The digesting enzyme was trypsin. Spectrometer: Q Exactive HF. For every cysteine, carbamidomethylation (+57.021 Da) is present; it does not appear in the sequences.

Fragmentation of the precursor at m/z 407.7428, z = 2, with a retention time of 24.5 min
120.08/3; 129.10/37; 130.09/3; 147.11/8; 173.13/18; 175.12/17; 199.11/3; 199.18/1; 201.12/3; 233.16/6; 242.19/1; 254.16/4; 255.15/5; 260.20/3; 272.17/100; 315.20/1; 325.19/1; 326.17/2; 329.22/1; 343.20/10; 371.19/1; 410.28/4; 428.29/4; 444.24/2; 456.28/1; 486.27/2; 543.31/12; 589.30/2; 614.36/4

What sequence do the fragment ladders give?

The neutral mass calculated from the precursor m/z 407.7428 and charge 2+ is 813.471 Da.

y series, C-terminal residue first, counted from water plus a proton (19.018):
y1 175.12: +156.10 = R
y2 272.17: +97.05 = P
y4 486.27: +214.10 = a gap that could be D + V
y5 614.36: +128.09 = K
Delta mass, final y ion to intact peptide (MH+): 200.12 = a gap that could be L/I + S, or T + V

b ladder as read from the N-terminus, with a proton (1.007) as the base:
b2 201.12: +200.11 = a gap that could be L/I + S, or T + V
b3 329.22: +128.10 = K
b4 428.29: +99.07 = V
b5 543.31: +115.02 = D
Remainder from the last b ion to MH+ minus water: 253.16 = a gap that could be P + R

So far the sequence reads (200.11 Da)KVDPR, with masses in place of the unread parts.

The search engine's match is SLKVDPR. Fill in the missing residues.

The gap of 200.11 is SL, calculated 200.116.
Whole peptide: calculated 813.471 Da, measured 813.471.

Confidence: very strong
Labelled peaks: 173.13 [a2]; 175.12 [y1]; 201.12 [b2]; 242.19 [LK internal]; 254.16 [y2-H2O]; 255.15 [y2-NH3]; 272.17 [y2]; 329.22 [b3]; 343.20 [KVD internal]; 410.28 [b4-H2O]; 428.29 [b4]; 456.28 [LKVD internal]; 486.27 [y4]; 543.31 [b5]; 614.36 [y5]